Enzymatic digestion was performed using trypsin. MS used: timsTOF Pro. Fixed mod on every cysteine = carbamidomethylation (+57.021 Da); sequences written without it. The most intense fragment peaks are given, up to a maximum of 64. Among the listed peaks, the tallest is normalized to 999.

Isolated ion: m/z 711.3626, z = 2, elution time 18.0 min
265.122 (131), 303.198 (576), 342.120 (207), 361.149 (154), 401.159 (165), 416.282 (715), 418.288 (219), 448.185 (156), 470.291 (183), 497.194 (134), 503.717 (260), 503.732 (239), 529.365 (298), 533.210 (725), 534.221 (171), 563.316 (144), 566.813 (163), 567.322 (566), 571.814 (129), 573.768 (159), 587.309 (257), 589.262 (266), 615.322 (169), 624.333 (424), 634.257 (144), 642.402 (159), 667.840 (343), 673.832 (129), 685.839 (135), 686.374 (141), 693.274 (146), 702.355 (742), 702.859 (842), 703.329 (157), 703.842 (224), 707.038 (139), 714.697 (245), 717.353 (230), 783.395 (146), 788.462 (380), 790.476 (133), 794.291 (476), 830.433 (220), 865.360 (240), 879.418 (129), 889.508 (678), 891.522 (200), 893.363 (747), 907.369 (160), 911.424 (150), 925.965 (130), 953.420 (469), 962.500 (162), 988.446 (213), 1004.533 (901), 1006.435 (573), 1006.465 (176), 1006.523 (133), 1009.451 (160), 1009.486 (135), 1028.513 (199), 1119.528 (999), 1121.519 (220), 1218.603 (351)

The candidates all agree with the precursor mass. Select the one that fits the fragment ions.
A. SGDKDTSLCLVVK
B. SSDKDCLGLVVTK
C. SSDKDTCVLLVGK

C, i.e. SSDKDTCVLLVGK.

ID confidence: almost certain
What each peak is: 303.198 is y3, 416.282 is y4, 529.365 is y5, 788.462 is y7, 889.508 is y8, 1004.533 is y9, 566.813 is y10++, 624.333 is y11++, 667.840 is y12++, 533.210 is b5, 634.257 is b6, 794.291 is b7, 893.363 is b8, 1006.465 is b9, 503.732 is b9++, 1119.528 is b10, 1218.603 is b11, 615.322 is y11-H2O++, 401.159 is b4-NH3, 988.446 is b9-H2O, 865.360 is a8, 702.355 is p-H2O++, 702.859 is p-NH3++, 361.149 is internal TCV